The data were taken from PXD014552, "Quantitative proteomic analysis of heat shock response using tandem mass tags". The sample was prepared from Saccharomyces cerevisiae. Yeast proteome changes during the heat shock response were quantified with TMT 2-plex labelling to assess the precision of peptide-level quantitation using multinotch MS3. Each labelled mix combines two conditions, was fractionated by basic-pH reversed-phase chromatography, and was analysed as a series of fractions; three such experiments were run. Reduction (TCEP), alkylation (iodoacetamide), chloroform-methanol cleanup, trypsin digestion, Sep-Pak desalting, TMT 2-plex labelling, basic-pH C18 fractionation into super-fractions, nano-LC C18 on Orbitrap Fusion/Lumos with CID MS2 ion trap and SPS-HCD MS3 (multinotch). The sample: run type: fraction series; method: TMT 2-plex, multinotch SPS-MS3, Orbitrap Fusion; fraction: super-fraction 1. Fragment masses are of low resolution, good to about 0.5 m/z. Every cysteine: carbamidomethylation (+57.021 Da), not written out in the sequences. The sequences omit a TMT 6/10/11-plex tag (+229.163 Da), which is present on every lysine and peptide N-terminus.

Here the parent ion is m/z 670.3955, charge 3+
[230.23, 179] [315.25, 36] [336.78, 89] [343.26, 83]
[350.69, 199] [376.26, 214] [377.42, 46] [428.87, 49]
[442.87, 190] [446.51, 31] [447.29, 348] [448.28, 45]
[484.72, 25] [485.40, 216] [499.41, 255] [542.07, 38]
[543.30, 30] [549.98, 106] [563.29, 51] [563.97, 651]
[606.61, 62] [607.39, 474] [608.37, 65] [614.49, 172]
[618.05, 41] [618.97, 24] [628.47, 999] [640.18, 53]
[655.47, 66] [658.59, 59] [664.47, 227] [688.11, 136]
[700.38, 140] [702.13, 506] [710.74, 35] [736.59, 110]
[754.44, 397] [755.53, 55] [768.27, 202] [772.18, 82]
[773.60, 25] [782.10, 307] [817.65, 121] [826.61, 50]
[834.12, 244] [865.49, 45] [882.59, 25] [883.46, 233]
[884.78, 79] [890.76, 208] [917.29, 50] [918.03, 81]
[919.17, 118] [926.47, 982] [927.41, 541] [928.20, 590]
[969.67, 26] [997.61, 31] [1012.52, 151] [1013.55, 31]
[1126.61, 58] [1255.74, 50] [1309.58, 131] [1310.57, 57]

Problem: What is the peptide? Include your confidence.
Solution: LKPSIEEFCAK (prob. 99%)

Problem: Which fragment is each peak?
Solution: 628.47 [b7^2]; 563.97 [b6^2]; 702.13 [b8^2]; 607.39 [y3]; 754.44 [y4]; 447.29 [y2]; 782.10 [b9^2]; 499.41 [b5^2]; 834.12 [y10^2]; 883.46 [y5]; 664.47 [parent-18^3]; 376.26 [y1]; 350.69 [b2^2]; 1012.52 [y6]; 700.38 [b2]; 1309.58 [y9]; 817.65 [b10^2]; 343.26 [b1]; 655.47 [y9^2]; 608.37 [y3 M+1]; 1126.61 [b6]; 1310.57 [y9 M+1]; 755.53 [y4 M+1]; 563.29 [y7^2]; 1255.74 [b7]; 377.42 [y1 M+1]; 448.28 [y2 M+1]; 865.49 [y5-18]; 315.25 [a1]; 1013.55 [y6 M+1]; 997.61 [b5]

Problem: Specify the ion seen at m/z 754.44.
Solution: What appears at m/z 754.44 is y4, namely the last 4 residues (FCAK), charge 1+.